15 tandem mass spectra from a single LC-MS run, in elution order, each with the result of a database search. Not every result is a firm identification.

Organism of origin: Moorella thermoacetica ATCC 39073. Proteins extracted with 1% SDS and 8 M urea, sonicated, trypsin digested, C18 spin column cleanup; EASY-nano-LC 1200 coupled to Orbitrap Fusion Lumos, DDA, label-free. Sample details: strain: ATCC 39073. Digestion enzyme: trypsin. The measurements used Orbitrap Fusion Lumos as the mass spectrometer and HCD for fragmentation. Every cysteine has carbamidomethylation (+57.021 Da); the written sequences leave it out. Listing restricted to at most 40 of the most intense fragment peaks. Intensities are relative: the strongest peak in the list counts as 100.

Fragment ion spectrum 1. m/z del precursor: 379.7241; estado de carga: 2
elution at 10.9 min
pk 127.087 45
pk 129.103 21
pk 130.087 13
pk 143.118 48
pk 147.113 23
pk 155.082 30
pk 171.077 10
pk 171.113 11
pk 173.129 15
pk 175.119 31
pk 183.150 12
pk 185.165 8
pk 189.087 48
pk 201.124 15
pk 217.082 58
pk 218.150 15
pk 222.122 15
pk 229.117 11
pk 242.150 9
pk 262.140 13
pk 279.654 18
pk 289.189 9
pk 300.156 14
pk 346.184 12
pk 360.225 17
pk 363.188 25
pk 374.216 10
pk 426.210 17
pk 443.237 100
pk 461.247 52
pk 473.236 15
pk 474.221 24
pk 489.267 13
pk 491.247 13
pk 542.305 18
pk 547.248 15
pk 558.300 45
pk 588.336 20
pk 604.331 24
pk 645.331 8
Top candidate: AVVEAAAK (98%)
Precursor error: +0.3 ppm
Bond coverage: 6 of 7
Neutral mass: 757.434 Da
Fragment ions:
- y1-H2O, 129.10
- y1-NH3, 130.09
- a2, 143.12
- y1, 147.11
- b2, 171.11
- y2-NH3, 201.12
- y2, 218.15
- y3, 289.19
- internal VEA, 300.16
- y4, 360.23
- y5, 489.27
- y6, 588.34

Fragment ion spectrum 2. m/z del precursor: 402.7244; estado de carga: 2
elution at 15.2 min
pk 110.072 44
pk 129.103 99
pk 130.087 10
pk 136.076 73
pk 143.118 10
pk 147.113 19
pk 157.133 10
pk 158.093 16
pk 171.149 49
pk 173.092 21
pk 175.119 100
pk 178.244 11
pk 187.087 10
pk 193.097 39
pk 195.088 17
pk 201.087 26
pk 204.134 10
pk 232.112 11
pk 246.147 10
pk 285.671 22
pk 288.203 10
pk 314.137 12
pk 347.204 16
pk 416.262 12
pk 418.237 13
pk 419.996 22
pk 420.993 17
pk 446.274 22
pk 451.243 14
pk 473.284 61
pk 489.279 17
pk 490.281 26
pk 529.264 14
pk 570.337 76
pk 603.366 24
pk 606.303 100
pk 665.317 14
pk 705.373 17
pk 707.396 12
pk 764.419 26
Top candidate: VVCVTAR (90%)
Precursor error: +2.3 ppm
Bond coverage: 5 of 6
Neutral mass: 803.434 Da
Fragment ions:
- y1-NH3, 158.09
- a2, 171.15
- y1, 175.12
- y3, 347.20
- y4, 446.27
- y5, 606.30
- y6, 705.37
Further peaks fit a co-eluting peptide: GYKPTYHGHPGQLR, 4+, precursor 403.46. Ions: y2 288.20, y3 416.26, y4 473.28, y5 570.34, y6 707.40, y7 764.42

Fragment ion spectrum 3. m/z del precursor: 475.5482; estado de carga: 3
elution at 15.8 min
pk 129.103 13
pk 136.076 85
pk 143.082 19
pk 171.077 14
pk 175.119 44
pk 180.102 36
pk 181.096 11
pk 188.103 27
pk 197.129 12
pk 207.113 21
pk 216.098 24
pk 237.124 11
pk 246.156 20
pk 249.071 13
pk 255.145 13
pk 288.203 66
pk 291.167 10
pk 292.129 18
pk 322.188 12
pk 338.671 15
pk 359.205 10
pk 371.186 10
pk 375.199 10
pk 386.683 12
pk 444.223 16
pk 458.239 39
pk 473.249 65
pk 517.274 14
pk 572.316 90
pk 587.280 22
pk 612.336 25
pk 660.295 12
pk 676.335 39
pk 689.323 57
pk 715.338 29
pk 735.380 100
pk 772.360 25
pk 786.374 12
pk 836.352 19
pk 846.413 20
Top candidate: HHLGANQDDDFR (35%)
Neutral mass: 1423.623 Da
Fragment ions:
- y1, 175.12
- y2, 322.19

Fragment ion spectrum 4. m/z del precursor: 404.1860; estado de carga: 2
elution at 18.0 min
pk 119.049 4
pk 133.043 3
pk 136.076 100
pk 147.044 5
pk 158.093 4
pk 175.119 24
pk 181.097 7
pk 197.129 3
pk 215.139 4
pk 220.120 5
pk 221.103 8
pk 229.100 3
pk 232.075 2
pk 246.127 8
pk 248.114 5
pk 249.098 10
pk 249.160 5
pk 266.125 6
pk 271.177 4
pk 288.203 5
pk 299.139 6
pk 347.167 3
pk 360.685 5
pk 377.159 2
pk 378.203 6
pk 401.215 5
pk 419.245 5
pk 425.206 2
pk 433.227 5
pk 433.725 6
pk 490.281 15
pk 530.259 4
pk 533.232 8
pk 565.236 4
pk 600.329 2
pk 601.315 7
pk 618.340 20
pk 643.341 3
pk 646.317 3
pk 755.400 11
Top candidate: EISMGDR (60%)
Neutral mass: 806.357 Da
Fragment ions:
- y1-NH3, 158.09
- y1, 175.12
- a2, 215.14
- y3, 347.17
- y5, 565.24

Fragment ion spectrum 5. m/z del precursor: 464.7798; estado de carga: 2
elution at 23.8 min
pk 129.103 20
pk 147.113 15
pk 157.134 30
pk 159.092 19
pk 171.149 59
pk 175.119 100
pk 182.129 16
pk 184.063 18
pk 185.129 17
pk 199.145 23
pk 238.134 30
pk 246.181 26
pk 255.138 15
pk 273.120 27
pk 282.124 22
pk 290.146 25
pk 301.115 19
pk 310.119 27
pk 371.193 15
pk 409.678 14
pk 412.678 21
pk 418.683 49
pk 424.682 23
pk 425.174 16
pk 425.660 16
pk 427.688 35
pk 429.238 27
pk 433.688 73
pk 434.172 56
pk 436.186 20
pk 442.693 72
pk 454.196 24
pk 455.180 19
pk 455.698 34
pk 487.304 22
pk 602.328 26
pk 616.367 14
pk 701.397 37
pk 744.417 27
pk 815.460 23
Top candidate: LAQELQVK (75%)
Neutral mass: 927.545 Da
Fragment ions:
- y1-H2O, 129.10
- y1, 147.11
- a2, 157.13
- b2, 185.13
- y2, 246.18
- y5, 616.37
- y6, 744.42
- y7, 815.46

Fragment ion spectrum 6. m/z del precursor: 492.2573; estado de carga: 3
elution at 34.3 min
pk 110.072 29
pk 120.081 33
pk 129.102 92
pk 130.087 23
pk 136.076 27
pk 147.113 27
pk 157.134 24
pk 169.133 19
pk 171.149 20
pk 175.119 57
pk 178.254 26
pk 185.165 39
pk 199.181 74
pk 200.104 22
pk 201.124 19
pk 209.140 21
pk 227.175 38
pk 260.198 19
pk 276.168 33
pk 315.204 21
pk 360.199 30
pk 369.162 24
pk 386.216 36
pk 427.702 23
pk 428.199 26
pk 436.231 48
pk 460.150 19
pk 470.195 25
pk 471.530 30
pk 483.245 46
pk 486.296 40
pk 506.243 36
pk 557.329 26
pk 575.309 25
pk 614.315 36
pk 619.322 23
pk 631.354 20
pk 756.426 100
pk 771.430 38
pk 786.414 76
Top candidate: no reliable match
Neutral mass: 1473.750 Da

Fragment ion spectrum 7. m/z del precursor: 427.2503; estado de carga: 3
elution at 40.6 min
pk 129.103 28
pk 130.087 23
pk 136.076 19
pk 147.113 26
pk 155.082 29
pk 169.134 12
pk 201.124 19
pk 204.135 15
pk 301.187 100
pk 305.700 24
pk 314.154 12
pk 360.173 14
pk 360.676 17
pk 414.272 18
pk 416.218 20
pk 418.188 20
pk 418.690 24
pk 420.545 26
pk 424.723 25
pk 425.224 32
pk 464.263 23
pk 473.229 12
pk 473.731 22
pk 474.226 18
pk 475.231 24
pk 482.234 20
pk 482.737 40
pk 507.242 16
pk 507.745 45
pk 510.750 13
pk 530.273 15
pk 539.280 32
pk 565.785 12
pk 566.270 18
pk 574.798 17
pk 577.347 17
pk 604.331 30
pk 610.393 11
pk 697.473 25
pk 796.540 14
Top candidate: HLAAALVGADTIK (70%)
Neutral mass: 1278.729 Da
Fragment ions:
- y1-H2O, 129.10
- y1-NH3, 130.09
- y1, 147.11
- b5, 464.26
- y5-NH3, 530.27
- b6, 577.35
- y6, 604.33

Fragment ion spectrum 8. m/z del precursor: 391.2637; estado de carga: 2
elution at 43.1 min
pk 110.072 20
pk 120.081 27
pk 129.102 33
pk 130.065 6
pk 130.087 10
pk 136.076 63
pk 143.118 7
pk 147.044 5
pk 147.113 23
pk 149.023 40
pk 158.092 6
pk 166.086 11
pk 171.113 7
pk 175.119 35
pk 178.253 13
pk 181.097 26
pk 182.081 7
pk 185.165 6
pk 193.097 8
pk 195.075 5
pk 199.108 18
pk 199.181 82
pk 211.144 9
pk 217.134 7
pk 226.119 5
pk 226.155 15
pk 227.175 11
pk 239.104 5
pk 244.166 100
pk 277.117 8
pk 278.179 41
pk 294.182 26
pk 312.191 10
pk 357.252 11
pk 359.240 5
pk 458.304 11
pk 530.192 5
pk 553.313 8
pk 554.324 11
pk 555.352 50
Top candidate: LLPTIPK (90%)
Precursor error: +2.5 ppm
Bond coverage: 5 of 6
Neutral mass: 780.513 Da
Fragment ions:
- y1-H2O, 129.10
- y1-NH3, 130.09
- y1, 147.11
- internal PT-CO, 171.11
- internal PT-H2O, 181.10
- internal PT, 199.11
- a2, 199.18
- internal LP, 211.14
- y2-H2O, 226.16
- b2, 227.18
- y2, 244.17
- y5++, 278.18
- internal LPT-H2O, 294.18
- internal LPT, 312.19
- y3, 357.25
- y4, 458.30
- y5, 555.35

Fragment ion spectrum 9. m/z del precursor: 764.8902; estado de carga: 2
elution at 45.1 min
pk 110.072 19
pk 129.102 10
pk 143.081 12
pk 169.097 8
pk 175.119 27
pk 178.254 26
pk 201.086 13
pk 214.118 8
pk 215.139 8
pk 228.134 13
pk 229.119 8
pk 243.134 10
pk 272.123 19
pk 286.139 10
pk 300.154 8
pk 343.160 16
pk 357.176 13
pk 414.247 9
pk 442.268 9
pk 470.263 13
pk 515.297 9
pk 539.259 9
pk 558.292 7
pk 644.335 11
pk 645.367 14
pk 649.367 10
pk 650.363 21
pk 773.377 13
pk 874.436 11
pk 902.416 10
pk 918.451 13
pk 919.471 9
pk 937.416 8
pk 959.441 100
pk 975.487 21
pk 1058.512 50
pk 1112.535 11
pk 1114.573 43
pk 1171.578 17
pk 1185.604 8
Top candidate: no confident match
Neutral mass: 1527.766 Da

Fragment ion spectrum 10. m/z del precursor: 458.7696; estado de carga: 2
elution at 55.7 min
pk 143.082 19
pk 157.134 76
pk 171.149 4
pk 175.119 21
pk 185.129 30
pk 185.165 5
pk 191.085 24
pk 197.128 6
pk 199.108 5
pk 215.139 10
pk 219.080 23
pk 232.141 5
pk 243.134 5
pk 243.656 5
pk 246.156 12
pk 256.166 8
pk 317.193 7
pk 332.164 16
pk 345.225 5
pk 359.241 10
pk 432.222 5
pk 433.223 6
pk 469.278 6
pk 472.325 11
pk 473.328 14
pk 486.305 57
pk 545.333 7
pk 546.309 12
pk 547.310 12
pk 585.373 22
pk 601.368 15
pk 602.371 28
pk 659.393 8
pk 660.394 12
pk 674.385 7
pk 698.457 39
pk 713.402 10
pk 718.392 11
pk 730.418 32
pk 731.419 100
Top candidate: SMLVPTLR (80%)
Neutral mass: 915.525 Da
Fragment ions:
- y1, 175.12
- a2, 191.09
- b2, 219.08
- y4++, 243.66
- b3, 332.16
- y4-NH3, 469.28
- y4, 486.31
- y5, 585.37
- y6, 698.46

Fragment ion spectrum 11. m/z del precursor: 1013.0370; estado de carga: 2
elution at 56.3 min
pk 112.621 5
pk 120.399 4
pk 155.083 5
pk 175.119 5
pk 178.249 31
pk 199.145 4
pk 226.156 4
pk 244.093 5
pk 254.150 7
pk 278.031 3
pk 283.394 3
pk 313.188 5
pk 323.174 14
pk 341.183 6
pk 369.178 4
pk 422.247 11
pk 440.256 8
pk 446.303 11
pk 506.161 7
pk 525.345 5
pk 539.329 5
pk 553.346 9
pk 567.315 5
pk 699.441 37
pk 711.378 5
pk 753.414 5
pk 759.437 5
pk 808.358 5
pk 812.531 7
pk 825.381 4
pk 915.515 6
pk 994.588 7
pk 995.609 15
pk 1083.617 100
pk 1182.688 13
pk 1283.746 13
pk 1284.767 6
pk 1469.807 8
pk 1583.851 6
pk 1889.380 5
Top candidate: VVNENGETVPAGVTGEVVVR (99%)
Precursor error: +2.8 ppm
Bond coverage: 9 of 19
Neutral mass: 2024.059 Da
Fragment ions:
- y1, 175.12
- b2, 199.15
- internal NE, 244.09
- b3, 313.19
- y7, 759.44
- b8-H2O, 825.38
- y11, 1083.62
- y12, 1182.69
- y13, 1283.75
- y15, 1469.81
- y16, 1583.85

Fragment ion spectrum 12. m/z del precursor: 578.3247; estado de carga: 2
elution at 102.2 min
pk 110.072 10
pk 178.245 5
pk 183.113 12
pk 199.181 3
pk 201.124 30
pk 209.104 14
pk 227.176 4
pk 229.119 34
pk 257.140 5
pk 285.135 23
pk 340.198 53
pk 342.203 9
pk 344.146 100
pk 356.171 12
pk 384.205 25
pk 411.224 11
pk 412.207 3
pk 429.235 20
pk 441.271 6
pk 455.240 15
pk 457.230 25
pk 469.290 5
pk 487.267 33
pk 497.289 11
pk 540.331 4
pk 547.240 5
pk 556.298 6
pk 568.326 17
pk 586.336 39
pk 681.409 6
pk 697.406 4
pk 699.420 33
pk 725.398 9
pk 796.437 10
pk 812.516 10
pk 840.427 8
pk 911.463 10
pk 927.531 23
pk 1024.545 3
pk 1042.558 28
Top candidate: unidentified
Neutral mass: 1154.635 Da

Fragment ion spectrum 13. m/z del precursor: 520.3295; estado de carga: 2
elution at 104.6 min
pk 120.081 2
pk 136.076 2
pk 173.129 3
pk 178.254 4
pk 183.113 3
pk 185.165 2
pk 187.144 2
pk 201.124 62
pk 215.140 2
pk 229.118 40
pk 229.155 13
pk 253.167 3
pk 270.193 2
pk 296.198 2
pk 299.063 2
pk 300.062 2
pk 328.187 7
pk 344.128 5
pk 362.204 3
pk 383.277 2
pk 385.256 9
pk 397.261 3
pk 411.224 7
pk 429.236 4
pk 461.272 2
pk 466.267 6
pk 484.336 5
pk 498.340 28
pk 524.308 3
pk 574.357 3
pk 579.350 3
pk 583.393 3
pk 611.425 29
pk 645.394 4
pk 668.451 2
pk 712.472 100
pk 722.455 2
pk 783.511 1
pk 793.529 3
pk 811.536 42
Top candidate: unassigned
Neutral mass: 1038.644 Da

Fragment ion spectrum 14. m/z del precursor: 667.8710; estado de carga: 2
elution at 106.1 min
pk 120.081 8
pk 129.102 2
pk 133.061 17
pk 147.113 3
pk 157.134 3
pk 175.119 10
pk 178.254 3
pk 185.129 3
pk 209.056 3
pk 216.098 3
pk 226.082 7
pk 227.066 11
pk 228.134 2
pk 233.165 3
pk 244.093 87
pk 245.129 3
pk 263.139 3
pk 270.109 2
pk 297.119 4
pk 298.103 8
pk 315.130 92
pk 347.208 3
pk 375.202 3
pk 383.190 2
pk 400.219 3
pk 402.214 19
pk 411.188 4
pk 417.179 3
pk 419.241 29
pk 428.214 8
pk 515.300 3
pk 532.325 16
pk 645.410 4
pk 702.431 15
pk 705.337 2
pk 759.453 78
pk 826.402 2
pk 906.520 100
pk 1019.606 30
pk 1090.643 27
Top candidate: M[Oxidation]PAFINLLFPR (90%)
Precursor error: +4.3 ppm
Bond coverage: 7 of 10
Neutral mass: 1333.727 Da
Fragment ions:
- F immonium, 120.08
- y1, 175.12
- internal FIN, 375.20
- y3-NH3, 402.21
- y3, 419.24
- y4-NH3, 515.30
- y4, 532.33
- y5, 645.41
- y6, 759.45
- y8, 1019.61
- y9, 1090.64
Further peaks fit a co-eluting peptide: DQALFGGILPFR, 2+, precursor 667.37. Ions: b2 244.09, b3 315.13, b4 428.21, y6 702.43, y8 906.52

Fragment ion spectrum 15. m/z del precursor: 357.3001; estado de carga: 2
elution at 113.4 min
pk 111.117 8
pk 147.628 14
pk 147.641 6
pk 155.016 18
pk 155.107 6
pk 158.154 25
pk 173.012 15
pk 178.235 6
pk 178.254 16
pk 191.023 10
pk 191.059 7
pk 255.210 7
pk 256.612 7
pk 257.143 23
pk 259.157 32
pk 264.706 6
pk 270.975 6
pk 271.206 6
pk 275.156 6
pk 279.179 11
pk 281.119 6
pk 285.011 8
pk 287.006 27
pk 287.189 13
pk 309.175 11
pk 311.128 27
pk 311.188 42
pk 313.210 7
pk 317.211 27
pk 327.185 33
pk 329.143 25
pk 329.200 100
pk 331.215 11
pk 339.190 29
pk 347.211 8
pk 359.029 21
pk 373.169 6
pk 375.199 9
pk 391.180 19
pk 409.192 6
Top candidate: no reliable match
Neutral mass: 712.586 Da